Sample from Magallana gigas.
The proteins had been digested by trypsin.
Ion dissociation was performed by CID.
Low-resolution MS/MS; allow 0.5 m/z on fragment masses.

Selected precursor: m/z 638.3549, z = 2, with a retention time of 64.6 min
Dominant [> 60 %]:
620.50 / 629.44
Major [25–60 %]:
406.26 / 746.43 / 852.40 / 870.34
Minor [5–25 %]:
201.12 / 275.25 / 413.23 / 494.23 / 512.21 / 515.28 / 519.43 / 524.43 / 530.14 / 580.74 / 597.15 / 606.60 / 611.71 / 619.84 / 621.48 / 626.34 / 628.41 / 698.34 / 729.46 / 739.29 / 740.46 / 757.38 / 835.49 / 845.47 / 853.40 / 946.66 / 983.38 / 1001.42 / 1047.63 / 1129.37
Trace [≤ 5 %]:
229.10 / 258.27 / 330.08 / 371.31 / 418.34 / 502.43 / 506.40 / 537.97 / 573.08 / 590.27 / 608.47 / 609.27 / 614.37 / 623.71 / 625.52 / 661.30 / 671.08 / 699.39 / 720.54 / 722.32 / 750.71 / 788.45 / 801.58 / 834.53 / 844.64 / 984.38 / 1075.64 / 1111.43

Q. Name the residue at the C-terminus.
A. The residue is lysine (K).

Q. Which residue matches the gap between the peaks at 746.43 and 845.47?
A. They sit 99.04 apart, and that matches valine (V) (residue mass 99.07).

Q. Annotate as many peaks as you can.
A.
201.12,a(2)
229.10,b(2)
275.25,y(2)
330.08,b(3)
406.26,y(3)
413.23,b(4)-H2O
512.21,b(5)-H2O
515.28,y(9)-H2O^2
519.43,y(4)
524.43,y(9)^2
530.14,b(5)
614.37,y(5)-H2O
626.34,b(6)-H2O
629.44,parent-H2O^2
739.29,b(7)-H2O
746.43,y(6)
757.38,b(7)
845.47,y(7)
852.40,b(8)-H2O
853.40,b(8)-H2O iso1
870.34,b(8)
946.66,y(8)
983.38,b(9)-H2O
1001.42,b(9)
1047.63,y(9)
1129.37,b(10)

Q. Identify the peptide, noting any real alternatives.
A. DLTTVNLLMQK (prob. 0.99)